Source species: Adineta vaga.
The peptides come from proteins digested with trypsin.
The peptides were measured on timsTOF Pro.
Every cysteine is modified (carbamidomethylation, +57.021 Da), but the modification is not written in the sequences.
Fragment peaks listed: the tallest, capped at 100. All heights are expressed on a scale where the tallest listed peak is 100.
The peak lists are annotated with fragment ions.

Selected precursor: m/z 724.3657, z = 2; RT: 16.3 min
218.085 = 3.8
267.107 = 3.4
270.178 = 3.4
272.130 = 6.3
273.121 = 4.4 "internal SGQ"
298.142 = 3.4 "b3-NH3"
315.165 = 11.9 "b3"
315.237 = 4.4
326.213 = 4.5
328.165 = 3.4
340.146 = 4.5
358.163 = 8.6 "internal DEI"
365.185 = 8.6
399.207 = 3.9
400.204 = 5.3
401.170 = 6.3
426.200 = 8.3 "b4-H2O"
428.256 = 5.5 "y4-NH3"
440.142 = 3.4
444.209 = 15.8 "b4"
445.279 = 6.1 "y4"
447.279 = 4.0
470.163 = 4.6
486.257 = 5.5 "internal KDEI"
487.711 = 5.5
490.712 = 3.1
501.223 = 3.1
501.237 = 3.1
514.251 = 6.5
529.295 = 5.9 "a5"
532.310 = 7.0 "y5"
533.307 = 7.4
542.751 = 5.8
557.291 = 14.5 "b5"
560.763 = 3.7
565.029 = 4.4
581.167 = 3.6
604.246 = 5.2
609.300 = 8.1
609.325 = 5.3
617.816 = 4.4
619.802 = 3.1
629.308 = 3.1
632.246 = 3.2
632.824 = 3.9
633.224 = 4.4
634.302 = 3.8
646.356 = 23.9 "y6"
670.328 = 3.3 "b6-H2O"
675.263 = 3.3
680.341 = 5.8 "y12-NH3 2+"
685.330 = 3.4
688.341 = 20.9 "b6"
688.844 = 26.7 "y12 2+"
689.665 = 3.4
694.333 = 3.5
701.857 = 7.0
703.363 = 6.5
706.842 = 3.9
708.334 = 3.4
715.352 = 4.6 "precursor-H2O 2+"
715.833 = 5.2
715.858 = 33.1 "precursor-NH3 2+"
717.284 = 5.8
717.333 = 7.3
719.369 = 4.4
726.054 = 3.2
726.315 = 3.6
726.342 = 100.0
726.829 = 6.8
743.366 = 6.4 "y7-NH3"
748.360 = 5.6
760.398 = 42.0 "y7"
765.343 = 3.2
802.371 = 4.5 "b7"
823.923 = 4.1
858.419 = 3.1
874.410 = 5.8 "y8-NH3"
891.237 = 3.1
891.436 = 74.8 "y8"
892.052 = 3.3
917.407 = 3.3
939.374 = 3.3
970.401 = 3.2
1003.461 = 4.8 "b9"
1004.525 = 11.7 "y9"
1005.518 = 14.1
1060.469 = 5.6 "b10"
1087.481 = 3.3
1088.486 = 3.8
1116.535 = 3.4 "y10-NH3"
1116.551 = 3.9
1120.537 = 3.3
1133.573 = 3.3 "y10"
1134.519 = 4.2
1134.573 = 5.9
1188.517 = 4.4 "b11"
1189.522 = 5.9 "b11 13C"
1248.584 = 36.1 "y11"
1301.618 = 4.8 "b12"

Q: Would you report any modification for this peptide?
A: No reportable modification.

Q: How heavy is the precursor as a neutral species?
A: Taking the proton mass 1.00728 off the m/z and then multiplying by 2 gives 1446.717 Da.

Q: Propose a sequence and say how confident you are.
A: AKDEIMNNSGQLK (99%)

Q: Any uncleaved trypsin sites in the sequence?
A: 1 missed, following K2.

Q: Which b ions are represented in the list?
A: b3, b4, b5, b6, b7, b9, b10, b11 and b12.

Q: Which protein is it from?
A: Cytoplasmic dynein 2 heavy chain 1 (EDS130_LOCUS21163, A0A814QR28, Adineta ricciae), residues 1247 to 1259; the same sequence is also encoded elsewhere (other genes: 2).

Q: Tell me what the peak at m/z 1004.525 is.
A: Identity of m/z 1004.525: y9 - the last 9 residues (IMNNSGQLK), charge 1+.